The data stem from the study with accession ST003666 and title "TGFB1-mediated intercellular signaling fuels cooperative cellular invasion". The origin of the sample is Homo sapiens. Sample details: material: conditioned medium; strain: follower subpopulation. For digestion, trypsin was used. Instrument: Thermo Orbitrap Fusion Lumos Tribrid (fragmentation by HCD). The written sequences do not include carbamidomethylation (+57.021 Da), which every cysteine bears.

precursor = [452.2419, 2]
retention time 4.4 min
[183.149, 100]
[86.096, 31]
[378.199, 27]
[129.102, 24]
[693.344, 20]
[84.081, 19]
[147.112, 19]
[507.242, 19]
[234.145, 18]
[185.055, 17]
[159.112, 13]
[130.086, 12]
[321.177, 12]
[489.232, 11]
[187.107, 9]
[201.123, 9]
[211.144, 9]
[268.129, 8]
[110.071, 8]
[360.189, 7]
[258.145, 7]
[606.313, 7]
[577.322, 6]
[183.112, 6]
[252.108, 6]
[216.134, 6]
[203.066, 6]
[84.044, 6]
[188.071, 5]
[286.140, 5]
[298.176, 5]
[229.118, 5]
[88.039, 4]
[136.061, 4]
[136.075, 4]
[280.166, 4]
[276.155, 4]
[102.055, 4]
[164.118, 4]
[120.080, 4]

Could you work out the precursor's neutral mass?
902.469 Da, found by subtracting 1.00728 from the m/z and multiplying the difference by 2.

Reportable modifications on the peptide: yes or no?
Negative.

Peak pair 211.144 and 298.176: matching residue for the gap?
Gap: 87.032 | Match: serine (S) | Residue mass: 87.032

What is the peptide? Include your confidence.
PISVEGSSK
Estimated confidence: 99%
Alternative assignments: none in contention

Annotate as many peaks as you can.
84.044,imm. E-H2O
84.081,imm. K-NH3
86.096,imm. L/I
102.055,imm. E
129.102,y1-H2O
130.086,y1-NH3
147.112,y1
159.112,int(SV-CO)
183.112,int(IS-H2O)
183.149,a2
187.107,int(SV)
201.123,int(IS)
211.144,b2
216.134,y2-H2O
229.118,int(VE)
234.145,y2
268.129,int(VEG-H2O)
280.166,b3-H2O
286.140,int(VEG)
298.176,b3
321.177,y3
360.189,y4-H2O
378.199,y4
489.232,y5-H2O
507.242,y5
606.313,y6
693.344,y7

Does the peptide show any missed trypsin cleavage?
The peptide contains none.

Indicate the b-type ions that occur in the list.
b2 and b3.

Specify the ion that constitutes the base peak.
That peak, m/z 183.149, is a2: the first 2 residues (PI), charge 1+, minus CO.

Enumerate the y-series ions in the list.
y1, y2, y3, y4, y5, y6 and y7.